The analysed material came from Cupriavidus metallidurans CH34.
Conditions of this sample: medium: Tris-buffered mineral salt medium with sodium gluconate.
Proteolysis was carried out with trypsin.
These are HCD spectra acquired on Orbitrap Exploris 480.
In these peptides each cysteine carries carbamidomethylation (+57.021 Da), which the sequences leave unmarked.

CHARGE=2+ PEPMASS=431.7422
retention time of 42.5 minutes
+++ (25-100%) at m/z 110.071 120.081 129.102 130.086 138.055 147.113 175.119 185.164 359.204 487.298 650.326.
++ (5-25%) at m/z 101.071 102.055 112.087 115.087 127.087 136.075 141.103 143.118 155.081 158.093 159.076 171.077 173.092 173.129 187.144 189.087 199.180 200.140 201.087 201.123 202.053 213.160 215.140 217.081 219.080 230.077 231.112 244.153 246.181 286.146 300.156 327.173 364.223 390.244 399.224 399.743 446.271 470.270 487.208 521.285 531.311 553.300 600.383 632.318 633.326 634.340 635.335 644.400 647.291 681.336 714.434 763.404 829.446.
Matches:
* VLEAFQR (confidence 0.95)
Modified residues: none
Formula: C39H63N11O11
Source protein: DNA-directed RNA polymerase subunit beta' (rpoC, Q1LI21)
Residues: 224-230
Measured neutral mass: 861.470 Da
What each peak is: 120.081 [Imm-F]; 650.326 [y5]; 185.164 [a2]; 175.119 [y1]; 102.055 [Imm-E]; 521.285 [y4]; 763.404 [y6]; 101.071 [Imm-Q]; 158.093 [y1-NH3]; 213.160 [b2]; 112.087 [Imm-R-NH3]; 632.318 [y5-H2O]